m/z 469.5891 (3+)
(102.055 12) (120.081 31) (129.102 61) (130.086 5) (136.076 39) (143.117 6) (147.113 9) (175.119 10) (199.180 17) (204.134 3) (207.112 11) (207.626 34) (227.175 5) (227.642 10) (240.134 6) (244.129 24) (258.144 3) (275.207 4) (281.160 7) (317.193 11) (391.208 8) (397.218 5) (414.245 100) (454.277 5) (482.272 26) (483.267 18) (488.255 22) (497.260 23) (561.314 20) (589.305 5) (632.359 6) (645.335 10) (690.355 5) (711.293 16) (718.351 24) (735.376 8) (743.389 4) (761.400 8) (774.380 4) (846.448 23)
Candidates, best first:
- SFRPTEKFPAAR 0.99
PTMs: none | Elemental formula: C64H99N19O17 | Calculated mass: 1405.7466 Da | Error: -0.8 ppm | Intensity explained: 52% | Bonds covered: 7 of 11 | Precursor neutral mass: 1405.745 Da
Fragment annotation: imm(E) (102.055), imm(F) (120.081), y(1) (175.119), a(2) (207.112), y(4)(2+) (207.626), internal PAA (240.134), internal EK (258.144), y(5)(2+) (281.160), y(3) (317.193), b(3) (391.208), y(4)-17 (397.218), y(4) (414.245), b(8)(2+) (497.260), y(5) (561.314), b(5) (589.305), a(6) (690.355), b(6) (718.351), b(7) (846.448)
Likely interfering peptide: DRPIYEEDLKK, 3+, precursor 469.25. Ions: y(1) (147.113), y(2) (275.207), b(4) (482.272), y(5) (632.359), b(5) (645.335), y(6) (761.400), b(6) (774.380)

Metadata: The enzyme used for digestion was trypsin.